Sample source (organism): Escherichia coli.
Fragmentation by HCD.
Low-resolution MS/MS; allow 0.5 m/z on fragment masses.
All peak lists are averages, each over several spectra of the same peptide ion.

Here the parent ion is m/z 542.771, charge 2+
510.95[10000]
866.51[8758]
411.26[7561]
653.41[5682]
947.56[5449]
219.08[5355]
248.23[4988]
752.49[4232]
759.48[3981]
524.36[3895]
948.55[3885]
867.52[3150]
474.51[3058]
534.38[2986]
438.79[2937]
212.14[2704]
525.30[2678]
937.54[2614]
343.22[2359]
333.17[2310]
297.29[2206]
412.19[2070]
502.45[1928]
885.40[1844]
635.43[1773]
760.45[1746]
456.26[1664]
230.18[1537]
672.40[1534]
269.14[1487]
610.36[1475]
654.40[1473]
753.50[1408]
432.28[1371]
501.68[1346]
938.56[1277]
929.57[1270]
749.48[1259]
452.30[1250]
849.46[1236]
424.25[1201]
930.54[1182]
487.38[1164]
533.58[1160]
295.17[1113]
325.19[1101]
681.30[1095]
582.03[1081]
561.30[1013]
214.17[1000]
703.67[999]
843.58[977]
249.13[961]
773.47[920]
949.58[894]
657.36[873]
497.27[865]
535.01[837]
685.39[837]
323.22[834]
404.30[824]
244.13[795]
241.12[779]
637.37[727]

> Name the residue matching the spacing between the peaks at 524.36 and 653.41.
Gap: 129.05 | Match: glutamate (E) | Residue mass: 129.04

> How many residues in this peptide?
Number of residues: 9.

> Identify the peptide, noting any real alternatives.
M[Oxidation]ANVEIYTK (0.99)

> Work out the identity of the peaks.
b2 219.08
y2-H2O 230.18
y2 248.23
b3 333.17
y3 411.26
y3 isotope 412.19
b4 432.28
y4 524.36
b5 561.30
y5-H2O 635.43
y5 653.41
y5 isotope 654.40
b6-NH3 657.36
y6 752.49
y6 isotope 753.50
y7-NH3 849.46
y7 866.51
y7 isotope 867.52
y8 937.54

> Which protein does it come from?
Glutaredoxin 3 (grxC, P0AC62), residues 1 to 9.